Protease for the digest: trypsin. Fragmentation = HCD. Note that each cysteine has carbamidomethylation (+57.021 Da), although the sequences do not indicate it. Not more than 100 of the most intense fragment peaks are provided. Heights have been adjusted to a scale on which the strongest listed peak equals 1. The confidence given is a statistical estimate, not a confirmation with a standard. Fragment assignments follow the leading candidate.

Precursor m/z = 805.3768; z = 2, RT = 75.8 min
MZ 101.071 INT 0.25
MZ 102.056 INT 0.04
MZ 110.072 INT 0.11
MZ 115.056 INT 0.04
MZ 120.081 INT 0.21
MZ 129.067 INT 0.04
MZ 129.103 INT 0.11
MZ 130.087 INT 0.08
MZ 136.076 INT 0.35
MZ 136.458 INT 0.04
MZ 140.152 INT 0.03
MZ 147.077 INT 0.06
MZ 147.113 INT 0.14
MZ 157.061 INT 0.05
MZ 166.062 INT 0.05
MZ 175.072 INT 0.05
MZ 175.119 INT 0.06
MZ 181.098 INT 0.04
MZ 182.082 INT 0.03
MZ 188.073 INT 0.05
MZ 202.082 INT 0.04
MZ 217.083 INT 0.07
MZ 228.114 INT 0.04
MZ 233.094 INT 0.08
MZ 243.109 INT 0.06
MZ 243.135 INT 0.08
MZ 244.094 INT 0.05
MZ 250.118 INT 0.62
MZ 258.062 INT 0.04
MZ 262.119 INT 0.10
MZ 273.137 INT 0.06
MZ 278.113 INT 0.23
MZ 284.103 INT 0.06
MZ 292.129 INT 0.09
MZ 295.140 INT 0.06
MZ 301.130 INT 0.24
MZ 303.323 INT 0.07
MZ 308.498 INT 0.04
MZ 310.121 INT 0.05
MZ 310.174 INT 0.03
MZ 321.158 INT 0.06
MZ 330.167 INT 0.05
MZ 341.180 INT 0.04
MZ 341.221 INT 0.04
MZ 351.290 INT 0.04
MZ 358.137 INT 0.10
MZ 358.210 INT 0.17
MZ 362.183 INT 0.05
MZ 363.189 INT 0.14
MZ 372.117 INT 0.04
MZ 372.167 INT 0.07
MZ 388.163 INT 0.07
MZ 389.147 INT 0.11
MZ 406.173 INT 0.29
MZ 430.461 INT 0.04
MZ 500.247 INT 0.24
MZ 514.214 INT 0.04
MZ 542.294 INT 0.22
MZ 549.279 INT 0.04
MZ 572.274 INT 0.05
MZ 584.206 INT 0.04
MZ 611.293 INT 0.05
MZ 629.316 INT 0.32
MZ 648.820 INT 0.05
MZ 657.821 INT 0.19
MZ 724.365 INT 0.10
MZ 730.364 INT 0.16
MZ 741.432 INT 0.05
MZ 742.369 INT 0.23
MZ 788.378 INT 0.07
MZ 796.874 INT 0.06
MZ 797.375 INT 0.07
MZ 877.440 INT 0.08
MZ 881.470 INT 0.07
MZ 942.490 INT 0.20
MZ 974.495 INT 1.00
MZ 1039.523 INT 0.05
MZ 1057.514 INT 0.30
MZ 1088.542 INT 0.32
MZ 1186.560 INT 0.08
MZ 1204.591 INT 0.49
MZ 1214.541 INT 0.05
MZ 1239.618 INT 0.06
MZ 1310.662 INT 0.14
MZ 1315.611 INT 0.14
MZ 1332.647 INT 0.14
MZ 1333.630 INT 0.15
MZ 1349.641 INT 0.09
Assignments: 147.113 y_1 +K | 363.189 y_3 +SE | 500.247 y_4 +H | 742.369 y_6 +IE | 942.490 y_8 +SI | 1057.514 y_9 +D | 1204.591 y_10 +F | 1332.647 y_11 +Q | 278.113 b_2 +NY | 406.173 b_3 +Q | 129.103 y_1-H2O | 130.087 y_1-NH3 | 724.365 y_6-H2O | 1039.523 y_9-H2O | 1186.560 y_10-H2O | 1315.611 y_11-NH3 | 657.821 y_11-H2O 2+ | 388.163 b_3-H2O | 389.147 b_3-NH3 | 250.118 a_2 | 796.874 parent-NH3 2+ | 217.083 internal SE | 243.135 internal IE | 292.129 internal YQ | 101.071 Imm-Q | 102.056 Imm-E | 110.072 Imm-H | 120.081 Imm-F | 136.076 Imm-Y | 797.375 parent-NH3 2+ 13C
Best hit: NYQFDSIIEHSEK (almost certain, 99%)
Modifications: none
Monoisotopic mass: 1608.7420 Da
Explained intensity: 50%
Observed mass: 1608.739 Da
Specificity: one end was not made by the enzyme
Order not fixed by the main ion series: N1-Y2, S6-I7, I8-E9, S11-E12